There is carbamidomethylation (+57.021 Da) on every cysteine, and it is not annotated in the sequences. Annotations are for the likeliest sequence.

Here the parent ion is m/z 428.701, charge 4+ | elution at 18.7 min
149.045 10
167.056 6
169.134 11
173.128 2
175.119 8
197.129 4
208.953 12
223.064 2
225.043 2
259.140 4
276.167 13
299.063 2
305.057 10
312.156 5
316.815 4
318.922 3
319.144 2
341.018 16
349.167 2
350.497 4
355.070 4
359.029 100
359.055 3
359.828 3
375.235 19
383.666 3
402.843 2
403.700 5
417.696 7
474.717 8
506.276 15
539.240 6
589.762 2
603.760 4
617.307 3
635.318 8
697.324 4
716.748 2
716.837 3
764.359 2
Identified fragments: {"175.119": "y1 +R", "276.167": "y2 +T", "375.235": "y3 +V", "506.276": "y4 +M", "635.318": "y5 +E", "764.359": "y6 +E", "197.129": "b2 +PV", "312.156": "b3 +D", "697.324": "b6 +NRD", "349.167": "b6 2+", "417.696": "b7 2+ +H", "474.717": "b8 2+ +N", "316.815": "b8 3+", "539.240": "b9 2+ +E", "359.828": "b9 3+", "603.760": "b10 2+ +E", "402.843": "b10 3+", "259.140": "y2-NH3", "617.307": "y5-H2O", "169.134": "a2"}
Possible identities:
#1 PVDNRDHNEEMVTR: 0.99
Modifications: none
Intensity explained: 41%
Bonds covered: 10 of 13
From protein: Secretogranin-1 (Chgb, P16014)
Position in protein: 22-35
Peptide ends: one end was not made by the enzyme

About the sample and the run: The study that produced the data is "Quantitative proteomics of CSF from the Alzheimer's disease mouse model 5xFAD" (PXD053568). The sample derives from Mus musculus. Sample conditions: material: cerebrospinal fluid. Enzyme used for proteolysis: trypsin. MS instrument: Q Exactive HF | fragmentation: HCD.